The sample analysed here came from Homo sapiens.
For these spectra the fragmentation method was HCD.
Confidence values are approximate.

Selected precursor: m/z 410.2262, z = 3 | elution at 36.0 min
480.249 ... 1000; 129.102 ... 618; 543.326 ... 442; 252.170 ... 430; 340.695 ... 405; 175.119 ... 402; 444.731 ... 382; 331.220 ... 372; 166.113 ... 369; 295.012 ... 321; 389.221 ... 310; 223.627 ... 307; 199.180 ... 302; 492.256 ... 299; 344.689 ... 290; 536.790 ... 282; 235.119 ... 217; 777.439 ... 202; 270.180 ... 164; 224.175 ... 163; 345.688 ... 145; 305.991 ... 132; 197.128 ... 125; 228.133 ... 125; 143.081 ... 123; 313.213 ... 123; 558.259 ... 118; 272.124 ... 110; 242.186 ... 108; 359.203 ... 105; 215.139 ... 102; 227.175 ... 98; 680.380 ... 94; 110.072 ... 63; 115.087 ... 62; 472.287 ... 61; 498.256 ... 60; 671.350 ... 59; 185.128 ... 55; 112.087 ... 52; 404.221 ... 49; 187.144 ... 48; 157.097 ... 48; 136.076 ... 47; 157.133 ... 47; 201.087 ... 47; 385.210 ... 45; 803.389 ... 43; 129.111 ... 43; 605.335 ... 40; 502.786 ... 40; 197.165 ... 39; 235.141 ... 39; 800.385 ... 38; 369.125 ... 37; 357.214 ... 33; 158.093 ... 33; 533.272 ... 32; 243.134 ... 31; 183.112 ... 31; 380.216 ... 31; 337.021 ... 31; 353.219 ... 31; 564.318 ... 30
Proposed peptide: RLAAELEDRR - 0.90
Formula: C50H89N19O17; Monoisotopic mass: 1227.6684 Da; Mass error: -9.4 ppm; Backbone bonds with an ion: 7 of 9; Source protein: Regulation of nuclear pre-mRNA domain-containing protein 1B (RPRD1B, Q9NQG5); Location: 243-252; Species: Homo sapiens; Neutral mass: 1227.657 Da; Residues the ladder does not order: A4-E5, L6-E7
Annotation:
480.249 ... 1000 <y8++>; 129.102 ... 618 <unassigned>; 543.326 ... 442 <unassigned>; 252.170 ... 430 <unassigned>; 340.695 ... 405 <unassigned>; 175.119 ... 402 <y1>; 444.731 ... 382 <y7++>; 331.220 ... 372 <y2>; 166.113 ... 369 <y2++>; 295.012 ... 321 <unassigned>; 389.221 ... 310 <unassigned>; 223.627 ... 307 <y3++>; 199.180 ... 302 <unassigned>; 492.256 ... 299 <unassigned>; 344.689 ... 290 <y5++>; 536.790 ... 282 <y9++>; 235.119 ... 217 <unassigned>; 777.439 ... 202 <unassigned>; 270.180 ... 164 <unassigned>; 224.175 ... 163 <unassigned>; 345.688 ... 145 <unassigned>; 305.991 ... 132 <unassigned>; 197.128 ... 125 <unassigned>; 228.133 ... 125 <unassigned>; 143.081 ... 123 <unassigned>; 313.213 ... 123 <unassigned>; 558.259 ... 118 <y4-NH3>; 272.124 ... 110 <int. AAE>; 242.186 ... 108 <unassigned>; 359.203 ... 105 <unassigned>; 215.139 ... 102 <unassigned>; 227.175 ... 98 <unassigned>; 680.380 ... 94 <unassigned>; 110.072 ... 63 <unassigned>; 115.087 ... 62 <unassigned>; 472.287 ... 61 <unassigned>; 498.256 ... 60 <unassigned>; 671.350 ... 59 <y5-NH3>; 185.128 ... 55 <unassigned>; 112.087 ... 52 <imm(R-NH3)>; 404.221 ... 49 <unassigned>; 187.144 ... 48 <unassigned>; 157.097 ... 48 <unassigned>; 136.076 ... 47 <unassigned>; 157.133 ... 47 <unassigned>; 201.087 ... 47 <unassigned>; 385.210 ... 45 <int. LAAE>; 803.389 ... 43 <unassigned>; 129.111 ... 43 <a1>; 605.335 ... 40 <unassigned>; 502.786 ... 40 <unassigned>; 197.165 ... 39 <unassigned>; 235.141 ... 39 <unassigned>; 800.385 ... 38 <y6-NH3>; 369.125 ... 37 <unassigned>; 357.214 ... 33 <unassigned>; 158.093 ... 33 <y1-NH3>; 533.272 ... 32 <unassigned>; 243.134 ... 31 <unassigned>; 183.112 ... 31 <unassigned>; 380.216 ... 31 <unassigned>; 337.021 ... 31 <unassigned>; 353.219 ... 31 <unassigned>; 564.318 ... 30 <unassigned>